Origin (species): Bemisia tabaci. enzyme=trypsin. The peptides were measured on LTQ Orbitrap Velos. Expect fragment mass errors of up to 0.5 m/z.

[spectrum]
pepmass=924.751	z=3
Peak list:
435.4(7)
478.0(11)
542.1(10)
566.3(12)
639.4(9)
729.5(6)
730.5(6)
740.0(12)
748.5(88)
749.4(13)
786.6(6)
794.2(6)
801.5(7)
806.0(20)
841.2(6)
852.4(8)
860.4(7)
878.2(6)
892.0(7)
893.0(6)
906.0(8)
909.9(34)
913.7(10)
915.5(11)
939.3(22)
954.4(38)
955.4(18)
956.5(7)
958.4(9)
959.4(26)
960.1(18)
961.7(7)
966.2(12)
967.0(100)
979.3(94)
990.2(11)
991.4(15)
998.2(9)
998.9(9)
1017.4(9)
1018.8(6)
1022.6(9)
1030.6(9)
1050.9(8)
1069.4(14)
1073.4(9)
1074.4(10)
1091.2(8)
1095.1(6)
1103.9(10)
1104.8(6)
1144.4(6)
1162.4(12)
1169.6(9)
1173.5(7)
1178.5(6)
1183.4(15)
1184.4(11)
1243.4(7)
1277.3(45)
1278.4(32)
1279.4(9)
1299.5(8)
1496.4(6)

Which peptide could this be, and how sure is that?
MMHYGEQLTADPSQNDPQYMFLR
Probability: 0.90

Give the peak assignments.
- y12++, 748.5
- b11+, 1277.3
- y7+, 954.4
- b16++, 909.9
- b11+ isotope, 1278.4
- y16-H2O++, 939.3
- y13++, 806.0
- y7+ isotope, 955.4
- y9+, 1183.4
- y8+, 1069.4
- y4+, 566.3
- b10+, 1162.4
- b8+, 990.2
- y7++, 478.0
- y9+ isotope, 1184.4
- b19++, 1103.9
- b9-NH3+, 1074.4
- b17++, 958.4
- b20++, 1169.6
- b9-H2O+, 1073.4
- b18++, 1022.6
- b11++, 639.4
- b15++, 852.4
- b9+, 1091.2
- b22++, 1299.5
- y15++, 892.0
- y14++, 841.2
- y5+, 729.5
- b10-H2O+, 1144.4